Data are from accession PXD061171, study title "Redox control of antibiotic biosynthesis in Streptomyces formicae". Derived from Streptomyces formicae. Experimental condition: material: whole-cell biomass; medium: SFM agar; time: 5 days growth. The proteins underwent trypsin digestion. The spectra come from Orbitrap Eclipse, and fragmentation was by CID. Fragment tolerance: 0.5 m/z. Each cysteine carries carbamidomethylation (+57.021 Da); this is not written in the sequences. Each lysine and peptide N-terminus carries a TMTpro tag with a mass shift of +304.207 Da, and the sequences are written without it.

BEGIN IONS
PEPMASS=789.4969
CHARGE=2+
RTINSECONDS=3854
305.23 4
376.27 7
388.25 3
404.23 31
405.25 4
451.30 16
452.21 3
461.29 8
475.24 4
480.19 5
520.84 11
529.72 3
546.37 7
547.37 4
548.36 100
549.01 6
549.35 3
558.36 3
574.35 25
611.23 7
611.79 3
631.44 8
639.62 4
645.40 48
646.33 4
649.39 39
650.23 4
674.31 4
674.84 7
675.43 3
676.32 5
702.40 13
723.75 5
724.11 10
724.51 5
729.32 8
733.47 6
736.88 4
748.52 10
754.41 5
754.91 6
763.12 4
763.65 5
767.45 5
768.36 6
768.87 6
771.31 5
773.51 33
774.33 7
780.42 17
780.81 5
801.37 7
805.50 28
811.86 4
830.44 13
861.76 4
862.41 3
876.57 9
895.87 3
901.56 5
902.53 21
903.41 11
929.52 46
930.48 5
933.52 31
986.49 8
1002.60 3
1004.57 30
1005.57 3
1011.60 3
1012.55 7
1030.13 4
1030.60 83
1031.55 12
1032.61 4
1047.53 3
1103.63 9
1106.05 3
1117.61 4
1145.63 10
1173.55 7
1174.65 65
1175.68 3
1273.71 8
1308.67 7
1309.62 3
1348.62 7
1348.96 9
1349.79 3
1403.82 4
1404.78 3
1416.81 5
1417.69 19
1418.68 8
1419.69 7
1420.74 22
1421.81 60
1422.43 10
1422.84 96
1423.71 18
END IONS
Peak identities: y1 +K 451.30, y2 +P 548.36, y3 +T 649.39, y4 +V 748.52, y5 +G 805.50, y6 +A 876.57, y7 +G 933.52, y8 +A 1004.57, y9 +L 1117.61, y10 +G 1174.65, b1 +V 404.23, b2 +G 461.29, b3 +L 574.35, b4 +A 645.40, b5 +G 702.40, b6 +A 773.51, b7 +G 830.44, b8 +V 929.52, b9 +T 1030.60, y3-H2O 631.44, y8-H2O 986.49, b9-H2O 1012.55, a1 376.27, a3 546.37, a8 901.56, a9 1002.60, precursor-H2O²⁺ 780.42, b1+i 405.25, y1+i 452.21, b4+i 646.33, y3+i 650.23, b6+i 774.33, b8+i 930.48, y8+i 1005.57, b9+i 1031.55, y10+i 1175.68
Hits: {"VGLAGAGVTPK": 0.99}
Mods: only the fixed ones
Molecular formula: C59[13C]14H126N14[15N]4O19
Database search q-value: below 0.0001
Protein match: Glycosyl hydrolase (KY5_7052c, A0A291QJS6)
Protein's organism: Streptomyces formicae
Order taken from the database: none